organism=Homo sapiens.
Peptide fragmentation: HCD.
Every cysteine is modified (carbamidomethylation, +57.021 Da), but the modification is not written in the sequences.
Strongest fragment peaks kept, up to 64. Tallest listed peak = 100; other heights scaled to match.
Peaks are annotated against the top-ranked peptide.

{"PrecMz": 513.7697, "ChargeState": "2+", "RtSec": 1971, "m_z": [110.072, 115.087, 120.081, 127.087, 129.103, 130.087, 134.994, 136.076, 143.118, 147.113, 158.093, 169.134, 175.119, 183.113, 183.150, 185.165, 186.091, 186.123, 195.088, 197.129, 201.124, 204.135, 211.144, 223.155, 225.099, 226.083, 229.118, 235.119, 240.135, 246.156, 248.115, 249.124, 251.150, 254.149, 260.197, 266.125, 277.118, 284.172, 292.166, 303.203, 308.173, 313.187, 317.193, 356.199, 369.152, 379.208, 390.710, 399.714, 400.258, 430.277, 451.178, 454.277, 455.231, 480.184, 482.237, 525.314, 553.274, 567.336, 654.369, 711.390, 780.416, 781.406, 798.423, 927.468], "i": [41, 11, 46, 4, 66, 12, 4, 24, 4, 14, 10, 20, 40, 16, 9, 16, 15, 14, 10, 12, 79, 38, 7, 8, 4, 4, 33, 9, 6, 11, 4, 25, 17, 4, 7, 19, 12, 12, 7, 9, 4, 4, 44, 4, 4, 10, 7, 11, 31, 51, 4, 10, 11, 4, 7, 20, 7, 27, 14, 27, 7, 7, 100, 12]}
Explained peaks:
110.07  immonium H
158.09  y1-NH3
175.12  y1
201.12  a2
223.16  int(HL-CO)
225.10  int(SH)
229.12  b2
246.16  y2
251.15  int(HL)
284.17  y5(2+)
317.19  y3
356.20  y7(2+)
369.15  int(SGSH)
390.71  y8-H2O(2+)
399.71  y8(2+)
430.28  y4
455.23  y9-H2O(2+)
567.34  y5
654.37  y6
711.39  y7
780.42  y8-H2O
798.42  y8
927.47  y9
Proposed peptides:
* VQ[+0.9840]SGSHLAAR, almost certain
Mods: deamidation on Q2 | Precursor mass error: -0.5 ppm | Explained intensity: 51% | Cleavages seen: 9 of 9